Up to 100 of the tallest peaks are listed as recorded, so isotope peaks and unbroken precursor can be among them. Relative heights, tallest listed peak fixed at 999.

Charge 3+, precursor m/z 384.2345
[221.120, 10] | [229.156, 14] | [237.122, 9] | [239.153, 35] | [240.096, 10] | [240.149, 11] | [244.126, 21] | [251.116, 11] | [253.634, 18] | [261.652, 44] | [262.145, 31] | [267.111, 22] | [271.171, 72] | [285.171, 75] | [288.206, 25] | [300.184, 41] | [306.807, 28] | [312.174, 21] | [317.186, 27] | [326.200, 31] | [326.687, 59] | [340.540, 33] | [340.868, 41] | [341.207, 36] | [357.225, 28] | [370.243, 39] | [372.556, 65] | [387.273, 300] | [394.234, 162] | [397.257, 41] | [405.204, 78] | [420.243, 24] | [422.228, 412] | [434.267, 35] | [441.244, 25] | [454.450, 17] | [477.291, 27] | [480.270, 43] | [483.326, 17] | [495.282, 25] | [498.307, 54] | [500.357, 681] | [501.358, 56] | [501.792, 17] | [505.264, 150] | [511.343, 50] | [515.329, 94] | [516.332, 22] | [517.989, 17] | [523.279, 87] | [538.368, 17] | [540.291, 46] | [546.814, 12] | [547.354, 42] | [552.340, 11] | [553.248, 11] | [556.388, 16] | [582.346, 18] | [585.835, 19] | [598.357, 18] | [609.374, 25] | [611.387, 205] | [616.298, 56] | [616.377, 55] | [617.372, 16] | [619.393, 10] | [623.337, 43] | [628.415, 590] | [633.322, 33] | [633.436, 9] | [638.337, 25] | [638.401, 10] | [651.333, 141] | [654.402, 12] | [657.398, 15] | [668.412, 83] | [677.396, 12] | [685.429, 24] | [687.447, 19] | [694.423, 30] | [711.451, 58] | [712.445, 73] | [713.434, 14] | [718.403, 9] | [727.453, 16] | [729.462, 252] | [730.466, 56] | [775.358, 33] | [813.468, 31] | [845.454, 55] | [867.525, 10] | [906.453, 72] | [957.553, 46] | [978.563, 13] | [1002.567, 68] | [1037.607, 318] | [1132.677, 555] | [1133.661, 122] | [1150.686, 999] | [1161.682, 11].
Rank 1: RQHTQIVRL
Conf.: near certain
Theoretical neutral mass: 1149.6731 Da | Intensity explained: 62% | Bonds covered: 6 of 8 | Taxon: Homo sapiens | Neutral mass: 1149.682 Da
Peak assignments:
m/z 288.206: y2
m/z 387.273: y3
m/z 500.357: y4
m/z 628.415: y5
m/z 729.462: y6
m/z 285.171: b2
m/z 422.228: b3
m/z 523.279: b4
m/z 262.145: b4++
m/z 651.333: b5
m/z 271.171: y2-NH3
m/z 370.243: y3-NH3
m/z 483.326: y4-NH3
m/z 611.387: y5-NH3
m/z 711.451: y6-H2O
m/z 712.445: y6-NH3
m/z 405.204: b3-NH3
m/z 505.264: b4-H2O
m/z 253.634: b4-NH3++
m/z 633.322: b5-H2O
m/z 1002.567: b8-NH3
m/z 501.792: b8-NH3++
m/z 394.234: a3
m/z 495.282: a4
m/z 623.337: a5
m/z 1150.686: precursor
m/z 501.358: y4 13C
m/z 730.466: y6 13C

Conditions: The material is from Homo sapiens. Sample conditions: material: pancreatic islets; clinical group: non-diabetic donor; treatment: none (untreated); extract: HLA class I-bound peptides (W6/32 immunoprecipitation). The workflow contained no protease digestion step. Which instrument? timsTOF SCP.